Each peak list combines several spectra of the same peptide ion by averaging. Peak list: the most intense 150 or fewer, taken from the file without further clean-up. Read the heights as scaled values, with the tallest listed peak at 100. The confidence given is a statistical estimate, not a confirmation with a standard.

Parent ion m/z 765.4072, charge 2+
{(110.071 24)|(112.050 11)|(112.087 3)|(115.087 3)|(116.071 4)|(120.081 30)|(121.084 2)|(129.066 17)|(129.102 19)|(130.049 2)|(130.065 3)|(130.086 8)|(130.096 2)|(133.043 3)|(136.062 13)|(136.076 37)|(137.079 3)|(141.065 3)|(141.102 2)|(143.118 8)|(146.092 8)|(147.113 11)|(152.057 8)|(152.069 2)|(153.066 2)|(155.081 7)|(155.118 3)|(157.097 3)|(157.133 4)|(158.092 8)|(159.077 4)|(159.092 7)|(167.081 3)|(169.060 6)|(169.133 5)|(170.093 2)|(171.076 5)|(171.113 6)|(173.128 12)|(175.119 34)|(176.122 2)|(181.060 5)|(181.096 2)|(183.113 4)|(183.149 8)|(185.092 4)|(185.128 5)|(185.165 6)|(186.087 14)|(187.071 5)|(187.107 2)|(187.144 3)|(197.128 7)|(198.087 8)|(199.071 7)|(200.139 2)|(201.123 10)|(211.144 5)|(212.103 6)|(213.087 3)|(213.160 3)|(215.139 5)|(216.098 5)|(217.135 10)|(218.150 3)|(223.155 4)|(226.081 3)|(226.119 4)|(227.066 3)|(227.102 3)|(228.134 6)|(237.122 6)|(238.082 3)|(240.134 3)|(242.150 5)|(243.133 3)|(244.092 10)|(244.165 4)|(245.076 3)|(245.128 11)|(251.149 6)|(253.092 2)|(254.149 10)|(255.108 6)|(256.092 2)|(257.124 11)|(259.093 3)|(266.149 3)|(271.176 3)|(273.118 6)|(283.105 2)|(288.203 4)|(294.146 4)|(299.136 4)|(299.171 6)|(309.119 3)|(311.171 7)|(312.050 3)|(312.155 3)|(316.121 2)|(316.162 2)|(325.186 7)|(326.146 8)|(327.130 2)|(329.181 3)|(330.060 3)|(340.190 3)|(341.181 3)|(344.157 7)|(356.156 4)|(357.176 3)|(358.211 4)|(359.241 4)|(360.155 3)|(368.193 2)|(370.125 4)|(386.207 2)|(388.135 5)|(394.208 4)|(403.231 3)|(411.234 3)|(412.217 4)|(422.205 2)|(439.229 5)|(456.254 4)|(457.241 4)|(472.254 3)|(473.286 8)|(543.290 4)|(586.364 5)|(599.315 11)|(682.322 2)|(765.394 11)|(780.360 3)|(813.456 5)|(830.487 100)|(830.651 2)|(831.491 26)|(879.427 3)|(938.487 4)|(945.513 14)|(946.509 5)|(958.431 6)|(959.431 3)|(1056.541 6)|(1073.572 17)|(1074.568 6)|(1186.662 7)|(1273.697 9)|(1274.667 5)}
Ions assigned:
ion	m/z
y1 +R	175.119
y2 +L	288.203
y3 +A	359.241
y4 +N	473.286
y5 +L	586.364
y7 +PF	830.487
y8 +D	945.513
y9 +Q	1073.572
y10 +L	1186.662
y11 +S	1273.697
b1 +[+71.0371]-G	129.066
b2 +Q	257.124
b3 +S	344.157
b4 +L	457.241
y1-NH3	158.092
y2-NH3	271.176
y4-NH3	456.254
y7-NH3	813.456
y9-NH3	1056.541
b3-H2O	326.146
b3-NH3	327.130
b4-H2O	439.229
b6-H2O	682.322
b7-NH3	780.360
a3	316.162
internal LNA	299.171
internal QSL-H2O	311.171
internal QSL	329.181
internal LQD	357.176
internal PFL	358.211
internal DPF	360.155
internal PFLN	472.254
internal PFLNA	543.290
Imm-R-NH3	112.087
Imm-F	120.081
Imm-F M+1	121.084
y1 M+1	176.122
y7 M+1	831.491
y8 M+1	946.509
y9 M+1	1074.568
Interpretation: [+71.0371]-GQSLQDPFLNALR (0.99)
PTMs: propionamide on the N-terminus | Elemental formula: C67H108N20O21 | Intensity explained: 40% | Backbone bonds with an ion: 11 of 12 | Source protein: RNA-binding protein Hfq (hfq, P0A6X3) | Protein positions: 4-16 | Species: Escherichia coli | Residues the ladder does not order: P7-F8

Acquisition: The sample is from Escherichia coli. Fragmentation was done with HCD.